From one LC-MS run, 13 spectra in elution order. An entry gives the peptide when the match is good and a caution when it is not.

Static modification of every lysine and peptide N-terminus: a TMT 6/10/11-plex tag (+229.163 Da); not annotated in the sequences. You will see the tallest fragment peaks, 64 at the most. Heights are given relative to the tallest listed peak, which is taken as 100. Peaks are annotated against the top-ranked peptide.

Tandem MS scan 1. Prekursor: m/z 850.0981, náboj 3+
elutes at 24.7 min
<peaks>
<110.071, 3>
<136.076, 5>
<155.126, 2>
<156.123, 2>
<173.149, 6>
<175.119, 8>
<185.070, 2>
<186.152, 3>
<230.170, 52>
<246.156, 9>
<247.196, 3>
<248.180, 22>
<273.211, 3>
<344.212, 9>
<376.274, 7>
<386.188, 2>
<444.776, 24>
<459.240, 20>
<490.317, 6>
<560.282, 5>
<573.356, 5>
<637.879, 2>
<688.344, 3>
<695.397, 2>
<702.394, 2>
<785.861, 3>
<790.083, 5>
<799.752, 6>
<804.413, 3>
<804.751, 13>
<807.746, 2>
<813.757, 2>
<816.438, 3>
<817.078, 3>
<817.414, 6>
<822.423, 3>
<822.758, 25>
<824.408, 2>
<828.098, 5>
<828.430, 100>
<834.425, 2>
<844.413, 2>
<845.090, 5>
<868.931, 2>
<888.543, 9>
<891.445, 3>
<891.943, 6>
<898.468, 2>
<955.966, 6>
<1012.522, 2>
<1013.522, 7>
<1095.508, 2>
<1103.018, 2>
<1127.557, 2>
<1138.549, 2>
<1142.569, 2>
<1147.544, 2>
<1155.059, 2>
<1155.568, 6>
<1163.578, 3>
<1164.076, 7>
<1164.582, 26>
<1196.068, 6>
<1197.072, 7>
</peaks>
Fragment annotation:
376.274 → y1
490.317 → y2
344.212 → b1
459.240 → b2
560.282 → b3
688.344 → b4
834.425 → b10++
891.445 → b11++
955.966 → b12++
573.356 → y3-CH4SO
702.394 → y4-CH4SO
816.438 → y5-CH4SO
136.076 → immonium Y
230.170 → intact tag
891.943 → b11++ 13C
What it could be:
#1 NDTQYN(deam)ENTKNEM(ox)NK with an M+1 precursor, 25%
#2 NDTQYNEN(deam)TKNEM(ox)NK with an M+1 precursor, 25%
#3 NDTQYNENTKNEM(ox)NK with an M+2 precursor, 10%
#4 NDTQYNENTKN(deam)EM(ox)NK with an M+1 precursor, 5%
#5 anything else, 35%
Either deamidation, or the instrument picked a heavier isotope.

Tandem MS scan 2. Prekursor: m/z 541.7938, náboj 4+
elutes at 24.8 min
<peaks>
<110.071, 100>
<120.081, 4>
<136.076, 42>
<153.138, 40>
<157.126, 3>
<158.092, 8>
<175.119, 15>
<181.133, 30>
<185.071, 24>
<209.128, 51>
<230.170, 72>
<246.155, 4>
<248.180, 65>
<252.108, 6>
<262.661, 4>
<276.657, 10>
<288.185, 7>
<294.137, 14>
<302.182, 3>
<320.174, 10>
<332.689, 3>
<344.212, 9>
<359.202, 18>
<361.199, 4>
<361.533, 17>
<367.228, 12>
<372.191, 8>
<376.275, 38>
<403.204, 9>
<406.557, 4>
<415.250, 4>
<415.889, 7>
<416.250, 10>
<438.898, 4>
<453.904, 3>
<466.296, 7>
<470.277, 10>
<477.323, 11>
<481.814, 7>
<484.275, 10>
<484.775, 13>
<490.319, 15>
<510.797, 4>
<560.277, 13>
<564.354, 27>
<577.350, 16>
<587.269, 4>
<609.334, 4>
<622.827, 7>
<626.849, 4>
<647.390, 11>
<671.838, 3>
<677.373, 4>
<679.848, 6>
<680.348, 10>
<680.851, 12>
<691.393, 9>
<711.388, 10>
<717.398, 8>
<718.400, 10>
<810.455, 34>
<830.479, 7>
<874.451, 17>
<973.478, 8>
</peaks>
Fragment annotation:
376.275 → y1
490.319 → y2
577.350 → y3
691.393 → y4
367.228 → b1
466.296 → b2
302.182 → b3++
717.398 → b4
359.202 → b4++
830.479 → b5
484.275 → b6++
361.199 → b7+++
622.827 → b8++
110.071 → immonium H
136.076 → immonium Y
230.170 → intact tag
361.533 → b7+++ 13C
484.775 → b6++ 13C
718.400 → b4 13C
What it could be:
#1 HVHNIHNYN(deam)INSNK with an M+1 precursor, 65%
#2 HVHNIHNYNINSNK with an M+2 precursor, 10%
#3 HVHNIHN(deam)YNINSNK with an M+1 precursor, 5%
#4 HVHNIHNYNIN(deam)SNK with an M+1 precursor, 5%
Either deamidation, or the instrument picked a heavier isotope.
Source protein: Uncharacterized protein (PF3D7_0924400, Q8I2R3); Residues: 314-327

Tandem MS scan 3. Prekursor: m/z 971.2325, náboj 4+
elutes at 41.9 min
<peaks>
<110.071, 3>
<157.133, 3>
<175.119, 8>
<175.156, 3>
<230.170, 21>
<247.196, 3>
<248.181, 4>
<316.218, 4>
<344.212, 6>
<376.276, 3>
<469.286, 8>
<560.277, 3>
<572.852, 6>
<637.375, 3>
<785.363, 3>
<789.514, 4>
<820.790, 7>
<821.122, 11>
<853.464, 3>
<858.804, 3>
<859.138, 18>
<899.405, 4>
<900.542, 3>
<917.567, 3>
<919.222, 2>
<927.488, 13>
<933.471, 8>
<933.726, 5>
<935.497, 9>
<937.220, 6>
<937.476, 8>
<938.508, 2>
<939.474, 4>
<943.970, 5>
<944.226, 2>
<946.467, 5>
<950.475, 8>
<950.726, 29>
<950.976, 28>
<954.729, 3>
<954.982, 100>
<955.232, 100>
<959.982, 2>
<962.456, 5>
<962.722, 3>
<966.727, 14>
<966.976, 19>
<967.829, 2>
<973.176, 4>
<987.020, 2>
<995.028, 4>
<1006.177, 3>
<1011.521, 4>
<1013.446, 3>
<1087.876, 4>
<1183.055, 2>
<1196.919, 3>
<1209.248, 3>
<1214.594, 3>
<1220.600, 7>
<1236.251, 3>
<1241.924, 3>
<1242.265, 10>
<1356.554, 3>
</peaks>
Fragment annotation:
175.119 → y1
789.514 → y5
917.567 → y6
572.852 → y8++
637.375 → y9++
995.028 → y16++
820.790 → y18+++
859.138 → y19+++
935.497 → y21+++
1011.521 → y23+++
344.212 → b1
900.542 → y6-NH3
1356.554 → b10-CH4SO
316.218 → a1
954.729 → precursor-CH4SO++++
230.170 → intact tag
821.122 → y18+++ 13C
954.982 → precursor-CH4SO++++ 13C
955.232 → precursor-CH4SO++++ 13C2
What it could be:
#1 NM(ox)ENNNNNDN(deam)NKNSSALNEEQVQSGIKR with an M+2 precursor, 10%
#2 NM(ox)ENNNNN(deam)DNNKNSSALNEEQVQSGIKR with an M+2 precursor, 10%
#3 NM(ox)ENNNN(deam)NDNNKNSSALNEEQVQSGIKR with an M+2 precursor, 10%
#4 NM(ox)ENNN(deam)NNDNNKNSSALNEEQVQSGIKR with an M+2 precursor, 10%
#5 anything else, 60%

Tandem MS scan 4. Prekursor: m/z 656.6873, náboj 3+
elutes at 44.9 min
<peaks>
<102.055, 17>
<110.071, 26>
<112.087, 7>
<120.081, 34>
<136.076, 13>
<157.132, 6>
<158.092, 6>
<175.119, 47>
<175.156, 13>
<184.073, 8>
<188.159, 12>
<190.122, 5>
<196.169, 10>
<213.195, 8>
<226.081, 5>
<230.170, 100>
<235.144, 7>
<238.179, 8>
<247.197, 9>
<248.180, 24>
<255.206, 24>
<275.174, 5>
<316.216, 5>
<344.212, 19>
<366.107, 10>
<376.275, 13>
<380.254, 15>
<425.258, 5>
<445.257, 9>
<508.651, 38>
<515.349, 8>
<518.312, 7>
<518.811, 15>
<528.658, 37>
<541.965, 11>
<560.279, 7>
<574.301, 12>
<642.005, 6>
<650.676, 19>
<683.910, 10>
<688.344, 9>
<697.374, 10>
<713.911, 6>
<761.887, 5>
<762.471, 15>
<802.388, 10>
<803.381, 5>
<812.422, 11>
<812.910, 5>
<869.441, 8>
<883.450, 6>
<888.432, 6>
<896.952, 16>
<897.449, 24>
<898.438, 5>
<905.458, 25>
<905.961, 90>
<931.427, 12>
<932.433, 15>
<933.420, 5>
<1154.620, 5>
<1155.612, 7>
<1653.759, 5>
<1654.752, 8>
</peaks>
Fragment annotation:
175.119 → y1
380.254 → y4++
518.312 → y6++
344.212 → b1
445.257 → b2
574.301 → b3
688.344 → b4
802.388 → b5
931.427 → b6
158.092 → y1-NH3
515.349 → y2-NH3
316.216 → a1
102.055 → immonium E
112.087 → immonium R-NH3
120.081 → immonium F
230.170 → intact tag
518.811 → y6++ 13C
932.433 → b6 13C
What it could be:
#1 NTENNEFENIKR with an M+2 precursor, 90%
Mods: only the fixed ones; Bond coverage: 8 of 11; Source protein: histone acetyltransferase (HAT, Q6RGS5); Residues: 626-637

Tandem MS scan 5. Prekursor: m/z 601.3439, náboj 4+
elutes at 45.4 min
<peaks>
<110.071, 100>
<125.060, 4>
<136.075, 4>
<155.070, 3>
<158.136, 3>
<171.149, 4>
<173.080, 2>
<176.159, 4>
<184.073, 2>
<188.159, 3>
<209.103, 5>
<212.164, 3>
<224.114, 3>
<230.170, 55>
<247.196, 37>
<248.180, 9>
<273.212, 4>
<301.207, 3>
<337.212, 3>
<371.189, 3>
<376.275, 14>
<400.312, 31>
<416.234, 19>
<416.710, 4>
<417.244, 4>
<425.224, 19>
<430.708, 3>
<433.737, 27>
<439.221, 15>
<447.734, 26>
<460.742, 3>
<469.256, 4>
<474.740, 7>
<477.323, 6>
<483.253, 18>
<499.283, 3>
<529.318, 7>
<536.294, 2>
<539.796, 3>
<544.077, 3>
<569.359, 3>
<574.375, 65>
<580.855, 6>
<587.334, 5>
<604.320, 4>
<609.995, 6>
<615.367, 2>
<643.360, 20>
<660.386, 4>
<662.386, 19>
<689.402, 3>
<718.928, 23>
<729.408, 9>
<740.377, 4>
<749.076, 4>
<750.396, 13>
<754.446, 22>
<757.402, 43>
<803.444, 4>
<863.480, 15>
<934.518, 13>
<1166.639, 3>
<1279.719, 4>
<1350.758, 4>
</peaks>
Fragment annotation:
376.275 → y1
477.323 → y2
574.375 → y3
689.402 → y4
803.444 → y5
580.855 → y6++
662.386 → y7++
718.928 → y8++
754.446 → y9++
301.207 → b1
416.234 → b2
529.318 → b3
643.360 → b4
757.402 → b5
447.734 → b6++
483.253 → b7++
539.796 → b8++
609.995 → b12+++
740.377 → b5-NH3
439.221 → b6-NH3++
474.740 → b7-NH3++
273.212 → a1
615.367 → a4
729.408 → a5
209.103 → internal-HA
587.334 → internal-KND
750.396 → internal-YKND
110.071 → immonium H
136.075 → immonium Y
230.170 → intact tag
What it could be:
#1 ADLNNHAIYKNDPTK with an M+1 precursor, 99%
Mods: only the fixed ones; Bond coverage: 14 of 14

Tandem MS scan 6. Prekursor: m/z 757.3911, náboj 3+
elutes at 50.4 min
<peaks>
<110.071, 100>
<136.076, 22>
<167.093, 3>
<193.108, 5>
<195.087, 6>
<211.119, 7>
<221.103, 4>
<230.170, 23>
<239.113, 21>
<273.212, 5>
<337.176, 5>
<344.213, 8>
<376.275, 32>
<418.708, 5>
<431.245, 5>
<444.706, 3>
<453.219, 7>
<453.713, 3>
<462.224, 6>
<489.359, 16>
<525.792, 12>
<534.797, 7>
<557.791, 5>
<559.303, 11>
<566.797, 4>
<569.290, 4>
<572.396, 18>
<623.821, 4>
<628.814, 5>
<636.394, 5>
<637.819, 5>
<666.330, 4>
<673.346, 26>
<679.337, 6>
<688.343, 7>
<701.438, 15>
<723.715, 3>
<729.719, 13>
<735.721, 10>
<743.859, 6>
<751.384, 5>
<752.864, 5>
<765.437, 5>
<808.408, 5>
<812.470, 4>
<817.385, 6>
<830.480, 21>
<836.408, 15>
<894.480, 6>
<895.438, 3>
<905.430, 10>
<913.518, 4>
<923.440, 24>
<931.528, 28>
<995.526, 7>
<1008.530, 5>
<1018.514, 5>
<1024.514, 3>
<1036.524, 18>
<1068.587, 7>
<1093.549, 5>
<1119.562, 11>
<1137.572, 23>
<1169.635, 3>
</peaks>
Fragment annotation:
376.275 → y1
489.359 → y2
636.394 → y3
765.437 → y4
894.480 → y5
995.526 → y6
566.797 → y7++
344.213 → b1
431.245 → b2
559.303 → b3
673.346 → b4
836.408 → b5
923.440 → b6
1036.524 → b7
1137.572 → b8
637.819 → b9++
688.343 → b10++
752.864 → b11++
817.385 → b12++
572.396 → y3-CH4SO
701.438 → y4-CH4SO
830.480 → y5-CH4SO
931.528 → y6-CH4SO
1068.587 → y7-CH4SO
534.797 → y7-CH4SO++
557.791 → y7-H2O++
1169.635 → y8-CH4SO
905.430 → b6-H2O
1018.514 → b7-H2O
1119.562 → b8-H2O
628.814 → b9-H2O++
679.337 → b10-H2O++
743.859 → b11-H2O++
1008.530 → a7
735.721 → precursor-CH4SO+++
751.384 → precursor-NH3+++
211.119 → internal-TH-CO
221.103 → internal-TH-H2O
239.113 → internal-TH
110.071 → immonium H
136.076 → immonium Y
230.170 → intact tag
What it could be:
#1 NSQNYSLTHTEEM(ox)IK with an M+1 precursor, 99%
Mods: oxidation on M13; Bond coverage: 14 of 14; Source protein: High molecular weight rhoptry protein 2 (RhopH2, Q8I060); Residues: 803-817

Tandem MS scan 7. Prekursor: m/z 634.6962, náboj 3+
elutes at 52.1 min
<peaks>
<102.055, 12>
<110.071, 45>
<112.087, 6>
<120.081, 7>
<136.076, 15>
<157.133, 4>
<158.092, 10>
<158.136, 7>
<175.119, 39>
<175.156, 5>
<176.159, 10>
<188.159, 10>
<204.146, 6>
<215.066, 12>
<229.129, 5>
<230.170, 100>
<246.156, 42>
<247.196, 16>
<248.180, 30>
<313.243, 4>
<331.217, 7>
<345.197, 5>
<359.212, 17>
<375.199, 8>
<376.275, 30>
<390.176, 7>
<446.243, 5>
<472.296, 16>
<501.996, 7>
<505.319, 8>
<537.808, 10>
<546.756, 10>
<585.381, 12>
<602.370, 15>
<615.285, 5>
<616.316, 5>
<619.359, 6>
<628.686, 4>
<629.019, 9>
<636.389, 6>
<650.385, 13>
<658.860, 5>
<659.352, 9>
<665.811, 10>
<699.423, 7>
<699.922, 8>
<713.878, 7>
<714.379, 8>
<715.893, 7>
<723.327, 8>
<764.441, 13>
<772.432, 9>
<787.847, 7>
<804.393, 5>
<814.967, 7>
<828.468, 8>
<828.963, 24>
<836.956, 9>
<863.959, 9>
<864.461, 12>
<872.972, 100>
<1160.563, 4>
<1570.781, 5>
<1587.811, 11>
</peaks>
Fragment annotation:
175.119 → y1
246.156 → y2
375.199 → y3
537.808 → y7++
659.352 → y9++
715.893 → y10++
772.432 → y11++
359.212 → b1
472.296 → b2
585.381 → b3
699.423 → b4
828.468 → b5
650.385 → b7++
699.922 → b8++
764.441 → b9++
828.963 → b10++
158.092 → y1-NH3
229.129 → y2-NH3
331.217 → a1
628.686 → precursor-H2O+++
629.019 → precursor-NH3+++
102.055 → immonium E
112.087 → immonium R-NH3
230.170 → intact tag
What it could be:
#1 ELINQ(deam)NKVEEAR, 95%
Mods: deamidation on Q5; Bond coverage: 10 of 11; Source protein: Uncharacterized protein (PF3D7_1404900, Q8IM45); Residues: 57-68

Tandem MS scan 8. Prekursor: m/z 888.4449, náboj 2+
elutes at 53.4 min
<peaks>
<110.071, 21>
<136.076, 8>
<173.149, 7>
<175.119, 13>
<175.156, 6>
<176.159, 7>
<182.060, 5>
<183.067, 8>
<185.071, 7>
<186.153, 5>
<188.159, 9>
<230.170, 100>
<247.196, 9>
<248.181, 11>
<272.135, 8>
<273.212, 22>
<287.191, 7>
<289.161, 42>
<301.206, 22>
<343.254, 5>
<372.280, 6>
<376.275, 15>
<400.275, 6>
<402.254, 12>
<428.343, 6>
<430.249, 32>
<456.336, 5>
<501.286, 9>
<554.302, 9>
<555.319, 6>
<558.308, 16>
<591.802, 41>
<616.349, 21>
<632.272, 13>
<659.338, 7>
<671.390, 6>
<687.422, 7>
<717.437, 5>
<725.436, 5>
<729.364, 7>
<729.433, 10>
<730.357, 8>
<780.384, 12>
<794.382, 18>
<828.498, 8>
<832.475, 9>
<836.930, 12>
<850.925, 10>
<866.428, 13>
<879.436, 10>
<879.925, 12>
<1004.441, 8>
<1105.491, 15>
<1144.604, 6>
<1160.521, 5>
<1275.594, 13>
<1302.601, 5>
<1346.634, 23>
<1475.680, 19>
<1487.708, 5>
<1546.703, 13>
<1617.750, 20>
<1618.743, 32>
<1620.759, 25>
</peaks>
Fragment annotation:
175.119 → y1
289.161 → y2
632.272 → y5
1160.521 → y10
287.191 → b1
400.275 → b2
616.349 → b4
729.433 → b5
828.498 → b6
1144.604 → b9
1487.708 → b12
272.135 → y2-NH3
372.280 → a2
879.436 → precursor-H2O++
879.925 → precursor-NH3++
230.170 → intact tag
What it could be:
#1 GITDIVNSN(deam)NNN(deam)NR, 90%
#2 GITDIVN(deam)SNNNN(deam)NR, 5%
The fragments leave the site open.
Mods: deamidation on N9 and deamidation on N12; Bond coverage: 8 of 13; Source protein: acetate--CoA ligase (PF3D7_0627800, C6KTB4); Residues: 870-883

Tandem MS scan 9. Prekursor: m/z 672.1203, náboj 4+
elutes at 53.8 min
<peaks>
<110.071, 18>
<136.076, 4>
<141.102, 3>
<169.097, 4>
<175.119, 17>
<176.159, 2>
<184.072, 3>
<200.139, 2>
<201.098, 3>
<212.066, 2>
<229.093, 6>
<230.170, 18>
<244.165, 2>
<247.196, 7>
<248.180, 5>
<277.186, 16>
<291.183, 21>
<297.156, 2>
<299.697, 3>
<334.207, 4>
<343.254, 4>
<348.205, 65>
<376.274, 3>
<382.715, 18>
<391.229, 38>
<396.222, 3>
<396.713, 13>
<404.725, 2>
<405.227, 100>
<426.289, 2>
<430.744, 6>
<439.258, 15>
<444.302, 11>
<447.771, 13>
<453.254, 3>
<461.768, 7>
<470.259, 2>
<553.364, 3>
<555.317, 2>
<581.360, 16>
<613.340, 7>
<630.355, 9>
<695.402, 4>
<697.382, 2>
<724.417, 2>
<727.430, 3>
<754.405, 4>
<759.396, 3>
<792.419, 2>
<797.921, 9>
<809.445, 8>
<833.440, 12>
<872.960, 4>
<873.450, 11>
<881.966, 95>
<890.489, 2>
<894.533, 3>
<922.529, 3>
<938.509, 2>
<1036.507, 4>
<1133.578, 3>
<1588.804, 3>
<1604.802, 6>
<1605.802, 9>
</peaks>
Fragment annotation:
175.119 → y1
630.355 → y6
759.396 → y7
1036.507 → y9
697.382 → y10++
754.405 → y11++
797.921 → y12++
833.440 → y13++
881.966 → y14++
938.509 → y15++
343.254 → b1
444.302 → b2
581.360 → b3
291.183 → b3++
695.402 → b4
348.205 → b4++
809.445 → b5
405.227 → b5++
922.529 → b6
461.768 → b6++
872.960 → y14-H2O++
426.289 → b2-H2O
792.419 → b5-NH3
396.222 → b5-H2O++
396.713 → b5-NH3++
453.254 → b6-NH3++
553.364 → a3
894.533 → a6
141.102 → internal-PA-CO
169.097 → internal-PA
201.098 → internal-NN-CO
229.093 → internal-NN
727.430 → internal-PASNK
890.489 → internal-PASNKY
110.071 → immonium H
136.076 → immonium Y
230.170 → intact tag
What it could be:
#1 LTHNNIPASNKYNEGGVLER with an M+1 precursor, 99%
Mods: only the fixed ones; Bond coverage: 14 of 19; Source protein: PFC0360w protein (PFC0360w, Q689C4); Residues: 98-117

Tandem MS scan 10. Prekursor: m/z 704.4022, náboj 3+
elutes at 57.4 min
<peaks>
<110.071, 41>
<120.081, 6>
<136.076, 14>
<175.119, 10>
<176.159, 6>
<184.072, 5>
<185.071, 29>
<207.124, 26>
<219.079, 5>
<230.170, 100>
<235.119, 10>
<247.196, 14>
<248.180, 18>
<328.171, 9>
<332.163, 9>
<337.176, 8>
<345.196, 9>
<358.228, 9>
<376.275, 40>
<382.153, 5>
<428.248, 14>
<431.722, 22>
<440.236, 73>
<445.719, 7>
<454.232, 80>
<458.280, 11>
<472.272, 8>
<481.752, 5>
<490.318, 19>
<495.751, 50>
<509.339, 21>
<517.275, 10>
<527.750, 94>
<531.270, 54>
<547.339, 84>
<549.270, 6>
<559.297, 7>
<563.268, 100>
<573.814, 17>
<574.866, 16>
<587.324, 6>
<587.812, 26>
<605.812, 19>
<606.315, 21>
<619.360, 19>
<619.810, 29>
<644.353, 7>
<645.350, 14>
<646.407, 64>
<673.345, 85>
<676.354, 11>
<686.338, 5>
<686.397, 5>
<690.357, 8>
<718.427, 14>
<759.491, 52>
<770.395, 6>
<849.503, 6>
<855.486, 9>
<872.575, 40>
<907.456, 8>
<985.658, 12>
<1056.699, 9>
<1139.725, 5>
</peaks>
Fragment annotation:
376.275 → y1
490.318 → y2
547.339 → y3
646.407 → y4
759.491 → y5
872.575 → y6
985.658 → y7
1056.699 → y8
358.228 → b1
472.272 → b2
559.297 → b3
673.345 → b4
770.395 → b5
907.456 → b6
454.232 → b6++
527.750 → b7++
563.268 → b8++
619.810 → b9++
676.354 → b10++
1139.725 → y9-CH4SO
445.719 → b6-NH3++
645.350 → a4
207.124 → internal-PH-CO
219.079 → internal-M(ox)A
235.119 → internal-PH
332.163 → internal-M(ox)AI
382.153 → internal-PHM(ox)
110.071 → immonium H
230.170 → intact tag
What it could be:
#1 QNSNPHM(ox)AIILVGNK with an M+1 precursor, 99%
Mods: oxidation on M7; Bond coverage: 14 of 14; Source protein: Putative Rab2 GTPase (rab2, Q9BHT6); Residues: 107-121

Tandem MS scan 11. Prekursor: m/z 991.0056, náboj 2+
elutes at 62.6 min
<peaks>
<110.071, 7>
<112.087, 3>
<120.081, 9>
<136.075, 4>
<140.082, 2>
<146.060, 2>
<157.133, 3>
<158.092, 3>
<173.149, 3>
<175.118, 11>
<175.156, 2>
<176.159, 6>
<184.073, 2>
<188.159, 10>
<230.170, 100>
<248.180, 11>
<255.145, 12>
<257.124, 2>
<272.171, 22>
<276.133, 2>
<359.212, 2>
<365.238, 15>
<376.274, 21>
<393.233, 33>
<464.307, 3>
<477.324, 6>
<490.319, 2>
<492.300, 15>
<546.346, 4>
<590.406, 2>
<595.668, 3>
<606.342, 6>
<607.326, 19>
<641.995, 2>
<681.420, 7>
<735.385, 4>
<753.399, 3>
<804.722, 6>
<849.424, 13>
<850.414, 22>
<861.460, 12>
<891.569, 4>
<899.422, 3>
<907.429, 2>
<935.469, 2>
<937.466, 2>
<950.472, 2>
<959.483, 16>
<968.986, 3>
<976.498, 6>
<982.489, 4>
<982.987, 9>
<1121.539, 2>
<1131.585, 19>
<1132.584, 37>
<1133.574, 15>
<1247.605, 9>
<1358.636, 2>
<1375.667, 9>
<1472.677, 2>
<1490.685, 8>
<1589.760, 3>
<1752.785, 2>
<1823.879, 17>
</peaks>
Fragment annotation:
175.118 → y1
272.171 → y2
861.460 → y7
976.498 → y8
1132.584 → y10
1247.605 → y11
1375.667 → y12
393.233 → b1
492.300 → b2
606.342 → b3
849.424 → b5
158.092 → y1-NH3
255.145 → y2-NH3
1358.636 → y12-NH3
1472.677 → y13-NH3
365.238 → a1
464.307 → a2
982.489 → precursor-NH3++
112.087 → immonium R-NH3
120.081 → immonium F
136.075 → immonium Y
230.170 → intact tag
982.987 → precursor-NH3++ 13C
What it could be:
#1 YVNQN(deam)GVN(deam)SFQQVPR, 70%
#2 YVNQ(deam)N(deam)GVNSFQQVPR, 25%
The fragments leave the site open.
Source protein: CUGBP Elav-like family member 1 (PF3D7_1359400, Q8IDB7); Residues: 455-469

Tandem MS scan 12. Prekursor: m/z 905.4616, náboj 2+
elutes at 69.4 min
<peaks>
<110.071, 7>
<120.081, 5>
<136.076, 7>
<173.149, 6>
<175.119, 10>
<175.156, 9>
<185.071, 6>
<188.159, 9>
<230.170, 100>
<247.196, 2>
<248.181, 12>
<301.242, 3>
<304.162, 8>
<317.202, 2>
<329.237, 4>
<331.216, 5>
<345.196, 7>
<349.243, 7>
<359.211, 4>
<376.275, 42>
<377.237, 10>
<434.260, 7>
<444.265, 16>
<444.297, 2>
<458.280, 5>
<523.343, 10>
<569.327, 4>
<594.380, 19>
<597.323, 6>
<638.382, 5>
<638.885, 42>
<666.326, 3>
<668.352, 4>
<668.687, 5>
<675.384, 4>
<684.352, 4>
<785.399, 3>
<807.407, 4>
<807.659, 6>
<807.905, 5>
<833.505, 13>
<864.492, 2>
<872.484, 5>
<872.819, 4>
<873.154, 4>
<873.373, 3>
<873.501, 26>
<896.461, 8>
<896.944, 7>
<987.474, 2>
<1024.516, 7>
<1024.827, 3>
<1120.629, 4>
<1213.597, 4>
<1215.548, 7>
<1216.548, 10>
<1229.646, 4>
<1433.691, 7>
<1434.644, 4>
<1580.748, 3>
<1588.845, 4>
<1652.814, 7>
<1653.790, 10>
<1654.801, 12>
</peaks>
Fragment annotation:
376.275 → y1
523.343 → y2
594.380 → y3
1213.597 → y9
1433.691 → y11
377.237 → b1
434.260 → b2
597.323 → b3
684.352 → b4
785.399 → b5
987.474 → b7
1216.548 → b9
1434.644 → b11
349.243 → a1
569.327 → a3
896.461 → precursor-H2O++
896.944 → precursor-NH3++
120.081 → immonium F
136.076 → immonium Y
230.170 → intact tag
What it could be:
#1 FGYSTSN(deam)NDAFK, 60%
#2 FGYSTSNN(deam)DAFK, 25%
#3 anything else, 15%
The fragments leave the site open.
Source protein: Uncharacterized protein (PF3D7_1312800, Q8IEJ4); Residues: 2093-2104

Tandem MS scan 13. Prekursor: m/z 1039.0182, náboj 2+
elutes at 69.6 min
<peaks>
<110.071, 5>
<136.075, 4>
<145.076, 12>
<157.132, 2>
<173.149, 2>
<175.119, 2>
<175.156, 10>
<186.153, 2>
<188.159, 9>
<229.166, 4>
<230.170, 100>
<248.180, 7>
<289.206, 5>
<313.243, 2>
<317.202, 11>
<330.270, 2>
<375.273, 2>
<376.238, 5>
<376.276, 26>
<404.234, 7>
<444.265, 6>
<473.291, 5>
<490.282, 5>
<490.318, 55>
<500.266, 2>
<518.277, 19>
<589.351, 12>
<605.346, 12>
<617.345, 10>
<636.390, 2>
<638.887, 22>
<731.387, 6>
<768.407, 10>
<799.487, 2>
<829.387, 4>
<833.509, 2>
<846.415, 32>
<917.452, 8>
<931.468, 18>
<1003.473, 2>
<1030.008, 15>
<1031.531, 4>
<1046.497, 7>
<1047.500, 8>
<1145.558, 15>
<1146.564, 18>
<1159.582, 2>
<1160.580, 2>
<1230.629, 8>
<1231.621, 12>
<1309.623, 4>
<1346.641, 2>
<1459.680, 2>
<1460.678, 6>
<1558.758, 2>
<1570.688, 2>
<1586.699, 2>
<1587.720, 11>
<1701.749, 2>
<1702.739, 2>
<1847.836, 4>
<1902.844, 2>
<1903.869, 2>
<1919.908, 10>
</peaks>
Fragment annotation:
376.276 → y1
490.318 → y2
605.346 → y3
768.407 → y4
931.468 → y5
1046.497 → y6
1159.582 → y7
1230.629 → y8
1459.680 → y10
1558.758 → y11
317.202 → b1
404.234 → b2
518.277 → b3
617.345 → b4
731.387 → b5
846.415 → b6
917.452 → b7
1145.558 → b9
473.291 → y2-NH3
500.266 → b3-H2O
829.387 → b6-NH3
289.206 → a1
376.238 → a2
490.282 → a3
589.351 → a4
1030.008 → precursor-NH3++
136.075 → immonium Y
230.170 → intact tag
1047.500 → y6 13C
1146.564 → b9 13C
1160.580 → y7 13C
1460.678 → y10 13C
What it could be:
#1 SSNVNDALDYYDNK with an M+1 precursor, 99%
Mods: only the fixed ones; Bond coverage: 13 of 13; Source protein: Uncharacterized protein (PF3D7_0419500, Q8I1P2); Residues: 326-339

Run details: Species of origin: Plasmodium falciparum. The study characterises the rhoptry protein ARO and its interacting protein AIP in Plasmodium falciparum and their role in red blood cell invasion. Proximity biotinylation (DiQ-BioID) was used: parasites expressing PfAIP-2xFKBP-GFP and a mCherry-FRB-BirA* ligase were split into rapalog-treated and untreated cultures, biotinylated proteins were enriched and compared by TMT labelling. Schizont-stage infected erythrocytes purified, lysed; streptavidin pull-down of biotinylated proteins, on-bead trypsin digestion, TMT6plex labelling and pooling; nanoLC C18 (HSS T3), Q Exactive Plus, positive DDA. Conditions of this sample: material: schizont-infected erythrocytes; genotype: PfAIP-2xFKBP-GFP with mCherry-FRB-BirA* ligase; extract: streptavidin enrichment of biotinylated proteins; method: TMT labelling, nanoLC-MS/MS Q Exactive Plus, positive DDA; mixed samples: rapalog-treated and untreated. Digestion protease: trypsin.